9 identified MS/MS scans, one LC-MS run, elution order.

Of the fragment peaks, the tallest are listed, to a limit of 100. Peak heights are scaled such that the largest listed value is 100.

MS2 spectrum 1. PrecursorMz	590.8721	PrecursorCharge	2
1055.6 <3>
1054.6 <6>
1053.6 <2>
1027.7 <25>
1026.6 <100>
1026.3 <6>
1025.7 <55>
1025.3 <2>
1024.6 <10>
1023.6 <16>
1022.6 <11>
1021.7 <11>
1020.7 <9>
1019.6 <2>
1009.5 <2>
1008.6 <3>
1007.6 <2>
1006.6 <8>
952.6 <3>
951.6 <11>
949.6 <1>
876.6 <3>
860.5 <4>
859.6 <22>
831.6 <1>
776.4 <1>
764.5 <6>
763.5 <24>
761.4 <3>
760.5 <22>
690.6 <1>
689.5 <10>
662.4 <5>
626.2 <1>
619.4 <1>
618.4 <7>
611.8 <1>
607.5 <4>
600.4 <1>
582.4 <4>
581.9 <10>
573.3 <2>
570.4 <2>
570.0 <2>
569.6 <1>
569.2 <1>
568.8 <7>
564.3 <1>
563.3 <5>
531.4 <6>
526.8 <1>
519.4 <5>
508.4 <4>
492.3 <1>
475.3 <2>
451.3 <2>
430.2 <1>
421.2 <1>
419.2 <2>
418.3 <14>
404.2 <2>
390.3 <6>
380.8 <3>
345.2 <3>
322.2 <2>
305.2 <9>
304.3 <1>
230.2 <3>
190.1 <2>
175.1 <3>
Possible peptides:
1) [+304.2071]-ILGTFLGR	highly likely
Chemical formula: C49[13C]7H94N12[15N]2O13 | Precursor neutral mass: 1179.730 Da
Matched peaks: y_7 (763.5) | b_1 (418.3) | b_4 (689.5) | parent-H2O²⁺ (581.9) | b_7 (1006.6) | a_1 (390.3) | y_7 13C (764.5) | b_2 (531.4) | y_3 (345.2) | y_1 (175.1) | b_3-H2O (570.4) | b_1 13C (419.2) | b_7 13C (1007.6) | b_4 13C (690.6) | b_6 (949.6)

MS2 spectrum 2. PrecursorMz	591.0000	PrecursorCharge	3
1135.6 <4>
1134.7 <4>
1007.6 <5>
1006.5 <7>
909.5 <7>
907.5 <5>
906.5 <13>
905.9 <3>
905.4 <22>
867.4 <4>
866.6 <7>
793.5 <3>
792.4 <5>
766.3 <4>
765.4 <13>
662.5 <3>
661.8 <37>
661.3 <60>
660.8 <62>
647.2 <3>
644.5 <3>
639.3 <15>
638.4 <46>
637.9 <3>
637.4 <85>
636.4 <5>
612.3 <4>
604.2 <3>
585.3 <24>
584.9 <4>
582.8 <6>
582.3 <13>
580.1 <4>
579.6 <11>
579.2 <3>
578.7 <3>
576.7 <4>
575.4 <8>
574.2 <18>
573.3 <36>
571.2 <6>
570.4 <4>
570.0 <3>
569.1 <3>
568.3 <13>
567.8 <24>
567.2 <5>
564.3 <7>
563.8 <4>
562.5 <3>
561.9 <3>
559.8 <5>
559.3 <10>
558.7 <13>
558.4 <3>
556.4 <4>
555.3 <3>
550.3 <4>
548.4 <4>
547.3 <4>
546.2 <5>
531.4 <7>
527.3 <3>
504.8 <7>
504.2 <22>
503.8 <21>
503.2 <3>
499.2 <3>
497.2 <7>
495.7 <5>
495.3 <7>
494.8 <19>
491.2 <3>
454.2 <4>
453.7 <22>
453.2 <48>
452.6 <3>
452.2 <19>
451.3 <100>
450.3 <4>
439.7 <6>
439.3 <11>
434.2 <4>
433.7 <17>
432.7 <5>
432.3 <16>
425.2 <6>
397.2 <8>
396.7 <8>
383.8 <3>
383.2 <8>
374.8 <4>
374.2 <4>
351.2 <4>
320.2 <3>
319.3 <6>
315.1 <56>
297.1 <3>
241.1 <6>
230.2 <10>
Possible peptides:
1) [+304.2071]-WM[+15.9949]PGITQWK[+304.2071]	almost certain
Chemical formula: C71[13C]14H129N15[15N]4O19S | Precursor neutral mass: 1769.978 Da
Matched peaks: y_1 (451.3) | y_2 (637.4) | b_8²⁺ (660.8) | b_5²⁺ (453.2) | parent-H2O³⁺ (585.3) | b_6²⁺ (504.2) | b_5 (905.4) | b_6-H2O²⁺ (494.8) | y_1 13C (452.2) | y_4²⁺ (433.7) | y_3 (765.4) | b_7²⁺ (568.3) | y_3²⁺ (383.2) | b_4²⁺ (397.2) | y_4 (866.6) | b_6 (1006.5) | b_6 13C (1007.6) | b_4 (792.4) | y_4 13C (867.4) | y_3 13C (766.3) | b_4 13C (793.5) | b_1 (491.2)

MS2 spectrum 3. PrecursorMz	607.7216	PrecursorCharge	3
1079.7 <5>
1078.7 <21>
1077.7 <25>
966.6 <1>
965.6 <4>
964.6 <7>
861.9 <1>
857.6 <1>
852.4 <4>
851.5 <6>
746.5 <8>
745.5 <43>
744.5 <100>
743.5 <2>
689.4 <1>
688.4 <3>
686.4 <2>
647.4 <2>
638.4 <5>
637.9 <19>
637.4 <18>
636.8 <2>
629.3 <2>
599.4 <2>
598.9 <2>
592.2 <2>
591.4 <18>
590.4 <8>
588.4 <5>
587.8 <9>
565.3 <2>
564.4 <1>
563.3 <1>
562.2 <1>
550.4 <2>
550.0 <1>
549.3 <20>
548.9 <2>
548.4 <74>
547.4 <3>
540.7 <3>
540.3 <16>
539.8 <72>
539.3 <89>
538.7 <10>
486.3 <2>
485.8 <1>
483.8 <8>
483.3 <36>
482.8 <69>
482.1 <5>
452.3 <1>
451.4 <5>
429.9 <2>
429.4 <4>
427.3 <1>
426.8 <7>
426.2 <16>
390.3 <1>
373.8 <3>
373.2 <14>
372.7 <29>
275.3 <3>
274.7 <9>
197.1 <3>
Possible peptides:
1) [+304.2071]-VNAVYLLPVPK[+304.2071]	almost certain
Chemical formula: C75[13C]14H147N15[15N]4O20 | Precursor neutral mass: 1820.143 Da
Matched peaks: y_4 (744.5) | b_7²⁺ (539.3) | y_2 (548.4) | b_6²⁺ (482.8) | y_4 13C (745.5) | y_4²⁺ (372.7) | b_7 (1077.7) | b_7 13C (1078.7) | b_9²⁺ (637.9) | b_5²⁺ (426.2) | y_2²⁺ (274.7) | b_8²⁺ (587.8) | b_6 (964.6) | b_5 (851.5) | y_1 (451.4) | b_5 13C (852.4) | b_6 13C (965.6) | y_5²⁺ (429.4) | b_4 (688.4) | y_3 (647.4) | y_1 13C (452.3) | y_5 (857.6) | b_4 13C (689.4)

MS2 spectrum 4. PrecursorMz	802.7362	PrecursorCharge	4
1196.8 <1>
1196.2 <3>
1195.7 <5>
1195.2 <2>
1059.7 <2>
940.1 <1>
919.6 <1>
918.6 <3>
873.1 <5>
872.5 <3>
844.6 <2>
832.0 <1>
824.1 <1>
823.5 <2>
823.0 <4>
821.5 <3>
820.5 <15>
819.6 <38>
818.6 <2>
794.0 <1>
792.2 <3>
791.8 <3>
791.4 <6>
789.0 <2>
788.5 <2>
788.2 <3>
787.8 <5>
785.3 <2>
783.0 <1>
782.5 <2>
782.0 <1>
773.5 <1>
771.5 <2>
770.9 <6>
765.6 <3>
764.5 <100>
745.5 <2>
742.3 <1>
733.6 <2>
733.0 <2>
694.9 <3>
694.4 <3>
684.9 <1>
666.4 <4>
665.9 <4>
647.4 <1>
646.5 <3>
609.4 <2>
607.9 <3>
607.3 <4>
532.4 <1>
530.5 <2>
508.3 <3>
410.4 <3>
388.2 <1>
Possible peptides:
1) [+304.2071]-GGVSAVAGGVTAVGSAVVNK[+304.2071]VPLTGK[+304.2071]	highly likely
Chemical formula: C124[13C]21H250N32[15N]6O41 | Precursor neutral mass: 3206.916 Da
Matched peaks: b_16-H2O²⁺ (764.5) | y_5 (819.6) | y_5 13C (820.5) | b_13²⁺ (665.9) | b_14²⁺ (694.4) | y_6 (918.6) | y_5²⁺ (410.4) | b_18²⁺ (872.5) | y_2 (508.3) | b_21²⁺ (1195.2) | b_10 (1059.7) | y_3 (609.4) | y_6 13C (919.6)

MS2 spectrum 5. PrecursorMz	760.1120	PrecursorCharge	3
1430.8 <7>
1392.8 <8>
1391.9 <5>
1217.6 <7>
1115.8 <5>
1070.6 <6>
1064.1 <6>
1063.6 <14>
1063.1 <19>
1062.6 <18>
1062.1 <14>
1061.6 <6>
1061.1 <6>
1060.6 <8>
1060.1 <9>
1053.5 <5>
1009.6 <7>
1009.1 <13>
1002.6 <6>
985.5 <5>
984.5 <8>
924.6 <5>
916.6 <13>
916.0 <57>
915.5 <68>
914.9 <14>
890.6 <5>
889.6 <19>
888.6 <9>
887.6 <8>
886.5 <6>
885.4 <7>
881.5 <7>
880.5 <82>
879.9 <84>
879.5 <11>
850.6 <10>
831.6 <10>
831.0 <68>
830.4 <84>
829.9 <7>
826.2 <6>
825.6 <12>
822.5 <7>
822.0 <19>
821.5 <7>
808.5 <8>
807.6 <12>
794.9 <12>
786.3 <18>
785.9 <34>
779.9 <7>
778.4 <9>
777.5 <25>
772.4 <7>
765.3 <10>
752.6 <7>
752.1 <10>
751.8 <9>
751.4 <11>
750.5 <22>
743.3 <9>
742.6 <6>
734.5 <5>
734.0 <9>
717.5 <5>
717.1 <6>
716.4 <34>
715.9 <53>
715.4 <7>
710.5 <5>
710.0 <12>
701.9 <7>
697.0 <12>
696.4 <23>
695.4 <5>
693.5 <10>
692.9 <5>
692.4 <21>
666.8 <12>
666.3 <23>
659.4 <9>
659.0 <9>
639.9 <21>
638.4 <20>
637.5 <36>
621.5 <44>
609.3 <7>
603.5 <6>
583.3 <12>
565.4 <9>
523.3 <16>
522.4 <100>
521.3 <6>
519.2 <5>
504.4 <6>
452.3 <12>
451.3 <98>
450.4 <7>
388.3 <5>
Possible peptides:
1) [+304.2071]-ELFLTAGGAGGLHLWK[+304.2071]	highly likely
Chemical formula: C95[13C]14H170N22[15N]4O26 | Precursor neutral mass: 2277.314 Da
Matched peaks: y_1 (451.3) | y_2 (637.5) | b_12²⁺ (696.4) | a_3 (666.3) | y_3 (750.5) | b_11²⁺ (639.9) | b_9²⁺ (583.3) | y_1 13C (452.3) | b_4 (807.6) | y_3 13C (751.4) | b_13²⁺ (765.3) | y_4 (887.6) | b_14²⁺ (821.5) | b_12 (1391.9)

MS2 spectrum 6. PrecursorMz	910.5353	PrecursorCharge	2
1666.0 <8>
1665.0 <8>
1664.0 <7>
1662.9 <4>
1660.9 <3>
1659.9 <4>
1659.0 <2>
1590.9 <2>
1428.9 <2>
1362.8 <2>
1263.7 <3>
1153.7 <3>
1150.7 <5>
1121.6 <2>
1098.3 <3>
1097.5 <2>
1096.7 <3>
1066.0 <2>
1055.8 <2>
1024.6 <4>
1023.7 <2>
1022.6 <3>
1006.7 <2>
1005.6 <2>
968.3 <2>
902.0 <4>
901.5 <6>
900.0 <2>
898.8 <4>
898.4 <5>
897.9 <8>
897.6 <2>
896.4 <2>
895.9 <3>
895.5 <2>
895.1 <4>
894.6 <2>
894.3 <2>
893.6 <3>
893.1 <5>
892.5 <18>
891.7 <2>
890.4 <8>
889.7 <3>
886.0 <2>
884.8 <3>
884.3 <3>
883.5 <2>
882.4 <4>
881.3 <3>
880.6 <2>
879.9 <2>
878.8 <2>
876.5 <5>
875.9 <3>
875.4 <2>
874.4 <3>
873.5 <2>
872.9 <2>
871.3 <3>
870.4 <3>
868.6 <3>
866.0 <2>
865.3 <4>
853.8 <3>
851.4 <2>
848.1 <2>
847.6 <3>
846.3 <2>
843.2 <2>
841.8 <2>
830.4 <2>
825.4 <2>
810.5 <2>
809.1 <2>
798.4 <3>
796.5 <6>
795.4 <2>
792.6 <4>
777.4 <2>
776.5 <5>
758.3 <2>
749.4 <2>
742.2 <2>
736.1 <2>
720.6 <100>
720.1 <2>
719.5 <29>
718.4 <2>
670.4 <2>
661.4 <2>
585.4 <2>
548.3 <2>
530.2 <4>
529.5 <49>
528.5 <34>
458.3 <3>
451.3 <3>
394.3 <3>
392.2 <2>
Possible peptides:
1) [+304.2071]-SFQEILQIVSPVR	highly likely
Chemical formula: C77[13C]7H139N19[15N]2O23 | Precursor neutral mass: 1819.056 Da
Matched peaks: b_5-NH3 (892.5) | b_4 (796.5) | b_7 (1150.7) | y_9 (1024.6) | b_6 (1022.6) | y_4 (458.3) | y_10 (1153.7) | b_9 (1362.8) | y_9-H2O (1006.7) | b_5-H2O (891.7) | y_12 (1428.9) | b_1 (392.2) | b_6-NH3 (1005.6) | b_6 13C (1023.7)

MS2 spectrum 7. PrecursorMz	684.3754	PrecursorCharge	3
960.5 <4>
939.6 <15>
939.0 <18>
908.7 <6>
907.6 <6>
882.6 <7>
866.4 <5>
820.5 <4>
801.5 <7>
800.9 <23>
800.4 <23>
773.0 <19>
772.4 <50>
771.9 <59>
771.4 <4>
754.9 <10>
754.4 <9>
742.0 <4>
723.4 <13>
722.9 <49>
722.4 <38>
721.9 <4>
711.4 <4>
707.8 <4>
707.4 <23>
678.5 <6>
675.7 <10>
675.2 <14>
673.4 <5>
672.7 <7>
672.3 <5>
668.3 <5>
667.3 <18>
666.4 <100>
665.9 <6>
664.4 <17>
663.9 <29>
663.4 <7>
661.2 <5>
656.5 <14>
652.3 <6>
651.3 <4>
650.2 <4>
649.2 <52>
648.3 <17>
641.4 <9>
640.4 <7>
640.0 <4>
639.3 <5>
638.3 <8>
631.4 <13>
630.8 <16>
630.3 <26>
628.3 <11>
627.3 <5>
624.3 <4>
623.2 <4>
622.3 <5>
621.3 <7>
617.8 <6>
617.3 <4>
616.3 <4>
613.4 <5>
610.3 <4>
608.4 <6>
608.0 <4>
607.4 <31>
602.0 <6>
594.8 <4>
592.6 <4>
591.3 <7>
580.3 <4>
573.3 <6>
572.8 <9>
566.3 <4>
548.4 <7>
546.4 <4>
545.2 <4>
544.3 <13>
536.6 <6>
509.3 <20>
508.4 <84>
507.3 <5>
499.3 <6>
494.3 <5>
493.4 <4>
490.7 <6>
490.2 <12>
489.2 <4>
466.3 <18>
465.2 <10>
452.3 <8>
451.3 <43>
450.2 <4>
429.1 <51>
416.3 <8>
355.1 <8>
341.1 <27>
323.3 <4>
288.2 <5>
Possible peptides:
1) [+304.2071]-SEIYSLFSLYQQIR	highly likely
Chemical formula: C89[13C]7H148N20[15N]2O27 | Precursor neutral mass: 2050.104 Da
Matched peaks: b_8-H2O²⁺ (607.4) | b_9-H2O²⁺ (663.9) | y_5 (707.4) | b_13²⁺ (939.0) | y_4 (544.3) | y_10²⁺ (628.3) | b_10²⁺ (754.9) | b_7²⁺ (572.8) | y_3 (416.3) | y_7 (907.6) | y_2 (288.2) | y_4 13C (545.2) | y_6 (820.5)

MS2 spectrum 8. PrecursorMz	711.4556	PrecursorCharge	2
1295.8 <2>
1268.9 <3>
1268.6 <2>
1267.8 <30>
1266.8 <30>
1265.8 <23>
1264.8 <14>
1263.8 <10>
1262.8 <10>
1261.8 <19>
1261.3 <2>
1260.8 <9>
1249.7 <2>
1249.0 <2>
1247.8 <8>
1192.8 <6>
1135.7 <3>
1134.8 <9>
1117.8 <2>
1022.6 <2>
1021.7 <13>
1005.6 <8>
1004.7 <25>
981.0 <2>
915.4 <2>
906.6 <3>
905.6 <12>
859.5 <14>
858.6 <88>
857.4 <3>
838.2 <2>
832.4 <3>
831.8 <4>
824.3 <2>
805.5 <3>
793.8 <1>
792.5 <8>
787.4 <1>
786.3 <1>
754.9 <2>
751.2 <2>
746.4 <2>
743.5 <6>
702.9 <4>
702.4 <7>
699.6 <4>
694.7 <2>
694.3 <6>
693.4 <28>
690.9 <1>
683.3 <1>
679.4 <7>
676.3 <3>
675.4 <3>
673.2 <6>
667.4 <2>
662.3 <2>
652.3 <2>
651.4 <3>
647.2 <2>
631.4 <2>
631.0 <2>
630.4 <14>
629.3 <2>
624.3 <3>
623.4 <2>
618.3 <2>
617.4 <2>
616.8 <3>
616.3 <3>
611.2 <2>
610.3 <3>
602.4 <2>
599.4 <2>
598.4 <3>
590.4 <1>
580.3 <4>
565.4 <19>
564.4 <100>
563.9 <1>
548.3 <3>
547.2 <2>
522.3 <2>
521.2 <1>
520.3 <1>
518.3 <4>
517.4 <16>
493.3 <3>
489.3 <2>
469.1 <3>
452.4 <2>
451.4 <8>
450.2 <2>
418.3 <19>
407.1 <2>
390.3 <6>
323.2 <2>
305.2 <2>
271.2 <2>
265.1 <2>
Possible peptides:
1) [+304.2071]-LVILDYIIR	almost certain
Chemical formula: C62[13C]7H117N13[15N]2O16 | Precursor neutral mass: 1420.897 Da
Matched peaks: y_4 (564.4) | b_5 (858.6) | y_8 (1004.7) | y_4 13C (565.4) | b_1 (418.3) | b_2 (517.4) | b_3 (630.4) | b_5 13C (859.5) | b_6 (1021.7) | y_7 (905.6) | b_7 (1134.8) | y_8 13C (1005.6) | b_8 (1247.8) | y_6 (792.5) | y_5 (679.4) | a_1 (390.3) | b_4 (743.5) | b_2 13C (518.3) | y_7 13C (906.6) | b_7 13C (1135.7) | y_2-NH3 (271.2) | a_3 (602.4) | b_6 13C (1022.6)

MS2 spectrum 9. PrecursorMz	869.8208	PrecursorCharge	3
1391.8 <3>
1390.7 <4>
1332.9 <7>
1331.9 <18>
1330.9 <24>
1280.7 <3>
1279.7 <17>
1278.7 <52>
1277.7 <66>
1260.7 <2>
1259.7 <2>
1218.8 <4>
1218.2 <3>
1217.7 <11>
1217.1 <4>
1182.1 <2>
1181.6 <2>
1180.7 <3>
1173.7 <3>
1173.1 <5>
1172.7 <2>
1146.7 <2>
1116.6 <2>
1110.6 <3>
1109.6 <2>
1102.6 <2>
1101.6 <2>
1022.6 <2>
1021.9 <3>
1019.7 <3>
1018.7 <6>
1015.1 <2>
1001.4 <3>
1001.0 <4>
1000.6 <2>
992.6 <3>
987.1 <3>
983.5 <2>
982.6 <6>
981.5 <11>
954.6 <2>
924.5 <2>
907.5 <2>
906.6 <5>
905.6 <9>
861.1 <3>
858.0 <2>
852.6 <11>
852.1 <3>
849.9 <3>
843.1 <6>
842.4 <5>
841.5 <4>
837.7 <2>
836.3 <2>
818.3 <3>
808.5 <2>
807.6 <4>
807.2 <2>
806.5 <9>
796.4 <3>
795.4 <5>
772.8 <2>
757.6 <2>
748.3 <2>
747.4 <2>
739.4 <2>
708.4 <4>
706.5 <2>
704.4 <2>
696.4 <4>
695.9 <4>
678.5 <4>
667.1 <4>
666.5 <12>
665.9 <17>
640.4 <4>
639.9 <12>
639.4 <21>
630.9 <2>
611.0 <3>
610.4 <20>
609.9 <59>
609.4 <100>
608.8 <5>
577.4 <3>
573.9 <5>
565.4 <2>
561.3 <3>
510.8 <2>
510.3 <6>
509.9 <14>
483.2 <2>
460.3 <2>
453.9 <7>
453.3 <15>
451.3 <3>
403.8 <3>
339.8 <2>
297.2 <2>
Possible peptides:
1) [+304.2071]-M[+15.9949]LLQVLQALPAQGESFTTLAR	almost certain
Chemical formula: C110[13C]7H196N28[15N]2O34S | Precursor neutral mass: 2606.441 Da
Matched peaks: b_8²⁺ (609.4) | y_12 (1277.7) | y_12 13C (1278.7) | b_9 (1330.9) | y_12²⁺ (639.4) | b_9 13C (1331.9) | b_9²⁺ (665.9) | b_5²⁺ (453.3) | b_6²⁺ (509.9) | y_9 (981.5) | b_8 (1217.7) | b_4 (806.5) | b_5 (905.6) | y_9 13C (982.6) | b_6 (1018.7) | b_5 13C (906.6) | b_20²⁺ (1217.1) | y_6 (708.4) | y_13²⁺ (695.9) | y_13 (1390.7) | b_3 (678.5) | b_6 13C (1019.7) | y_5 (561.3) | y_13 13C (1391.8) | y_11 (1180.7) | y_16²⁺ (852.1) | y_8 (924.5) | y_10 (1109.6) | y_4 (460.3) | b_2 (565.4) | b_7 (1146.7) | y_12-NH3 (1260.7) | b_6-H2O (1000.6) | y_12-H2O (1259.7) | y_11 13C (1181.6)

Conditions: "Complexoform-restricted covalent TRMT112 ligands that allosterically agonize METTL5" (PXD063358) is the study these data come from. Material from Homo sapiens was analysed. Recorded for this sample: strain: Ramos; material: cells; extract: streptavidin enrichment of probe-labelled proteins (protein-directed ABPP); method: TMT multiplex, MS3, Orbitrap; multiplexed conditions: DMSO or competitors FWG-1A, FWG-1B, FWG-2A, FWG-2B (50 µM, 3 h) followed by alkyne probes FWG-3A, FWG-3B, FWG-4A, FWG-4B (10 µM, 1 h); fraction: 01. The digestion used trypsin. Peptide fragmentation: CID. Fragment m/z values are accurate only to about 0.5.